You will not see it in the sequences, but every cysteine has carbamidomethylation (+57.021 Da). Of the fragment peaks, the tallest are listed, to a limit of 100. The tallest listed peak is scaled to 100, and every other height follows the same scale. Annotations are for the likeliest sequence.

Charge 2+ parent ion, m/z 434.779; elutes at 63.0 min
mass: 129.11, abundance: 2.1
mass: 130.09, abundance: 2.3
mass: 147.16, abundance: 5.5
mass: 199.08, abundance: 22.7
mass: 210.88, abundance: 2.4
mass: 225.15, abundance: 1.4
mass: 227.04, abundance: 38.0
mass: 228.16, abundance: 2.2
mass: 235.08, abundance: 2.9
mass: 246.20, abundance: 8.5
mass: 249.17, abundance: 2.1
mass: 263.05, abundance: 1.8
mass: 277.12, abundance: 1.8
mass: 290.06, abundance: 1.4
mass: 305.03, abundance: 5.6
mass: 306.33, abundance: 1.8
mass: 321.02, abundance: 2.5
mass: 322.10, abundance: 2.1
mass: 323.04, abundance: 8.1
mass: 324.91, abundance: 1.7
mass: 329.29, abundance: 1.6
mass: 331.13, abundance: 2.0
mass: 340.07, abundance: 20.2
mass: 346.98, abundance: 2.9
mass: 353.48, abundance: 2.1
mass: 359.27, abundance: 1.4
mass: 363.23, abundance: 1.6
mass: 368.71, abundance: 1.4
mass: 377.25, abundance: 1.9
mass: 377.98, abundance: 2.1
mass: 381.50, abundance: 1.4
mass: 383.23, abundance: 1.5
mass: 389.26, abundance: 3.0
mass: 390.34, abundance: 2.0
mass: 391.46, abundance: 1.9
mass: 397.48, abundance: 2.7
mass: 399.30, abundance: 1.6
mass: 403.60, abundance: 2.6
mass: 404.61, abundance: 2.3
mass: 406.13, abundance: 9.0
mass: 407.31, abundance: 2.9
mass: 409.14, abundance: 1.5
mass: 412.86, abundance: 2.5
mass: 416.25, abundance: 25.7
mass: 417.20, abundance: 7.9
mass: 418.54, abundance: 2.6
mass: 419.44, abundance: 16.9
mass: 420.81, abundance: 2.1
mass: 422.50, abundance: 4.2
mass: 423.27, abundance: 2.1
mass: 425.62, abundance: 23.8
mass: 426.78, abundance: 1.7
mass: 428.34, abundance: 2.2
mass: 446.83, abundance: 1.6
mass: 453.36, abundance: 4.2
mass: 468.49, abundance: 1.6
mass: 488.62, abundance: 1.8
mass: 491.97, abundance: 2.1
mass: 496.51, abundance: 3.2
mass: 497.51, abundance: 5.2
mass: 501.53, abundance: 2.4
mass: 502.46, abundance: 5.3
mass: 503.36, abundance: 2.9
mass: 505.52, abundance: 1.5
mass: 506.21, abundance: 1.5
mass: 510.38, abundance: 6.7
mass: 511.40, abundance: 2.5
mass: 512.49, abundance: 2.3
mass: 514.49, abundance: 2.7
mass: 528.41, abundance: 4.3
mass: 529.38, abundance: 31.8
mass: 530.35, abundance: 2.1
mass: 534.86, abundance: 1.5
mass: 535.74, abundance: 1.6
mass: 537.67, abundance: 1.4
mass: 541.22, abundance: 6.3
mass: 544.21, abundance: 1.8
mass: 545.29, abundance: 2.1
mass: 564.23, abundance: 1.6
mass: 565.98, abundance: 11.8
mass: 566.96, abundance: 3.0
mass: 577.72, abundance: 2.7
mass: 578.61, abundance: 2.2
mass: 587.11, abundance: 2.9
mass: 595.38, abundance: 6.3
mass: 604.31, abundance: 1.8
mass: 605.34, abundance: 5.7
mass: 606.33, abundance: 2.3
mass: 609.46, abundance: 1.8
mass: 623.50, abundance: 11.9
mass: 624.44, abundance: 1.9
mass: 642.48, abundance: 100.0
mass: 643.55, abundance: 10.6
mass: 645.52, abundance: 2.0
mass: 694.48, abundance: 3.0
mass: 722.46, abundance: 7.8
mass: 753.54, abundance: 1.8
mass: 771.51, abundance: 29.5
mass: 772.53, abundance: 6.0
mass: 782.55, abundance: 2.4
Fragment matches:
ion	m/z
y1-H2O	129.11
y1-NH3	130.09
y1	147.16
a2	199.08
b2	227.04
y2	246.20
b3	340.07
y4	416.25
y4 isotope	417.20
precursor-H2O++	425.62
b4	453.36
b5	510.38
y5	529.38
y5 isotope	530.35
b6-H2O	605.34
b6-H2O isotope	606.33
b6	623.50
y6	642.48
y6 isotope	643.55
a7	694.48
b7	722.46
y7	771.51
y7 isotope	772.53
Peptide matches:
#1 PEIIGIVK | confident
PTMs: none
Formula: C41H73N9O11
Calculated monoisotopic mass: 867.5430 Da
Intensity explained: 63%
Backbone bonds with an ion: 7 of 7
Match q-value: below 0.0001
Protein: Phi Mu50B-like protein (NWMN_1020, A0A0H3KDP5)
Position in protein: 2-9
Organism: Staphylococcus aureus
Precursor neutral mass: 867.543 Da
Order not shown by the fragments: none

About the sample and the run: The sample derives from Staphylococcus aureus subsp. aureus str. Newman. Conditions of this sample: strain: Newman; material: cells; medium: chemically defined medium without methionine; treatment: methionine addition after methionine deprivation; dose: 10 mM methionine; time: 60 min after methionine addition; method: Orbitrap Elite, label-free. The protease here was trypsin. Fragmentation mode: CID. Expect fragment mass errors of up to 0.5 m/z.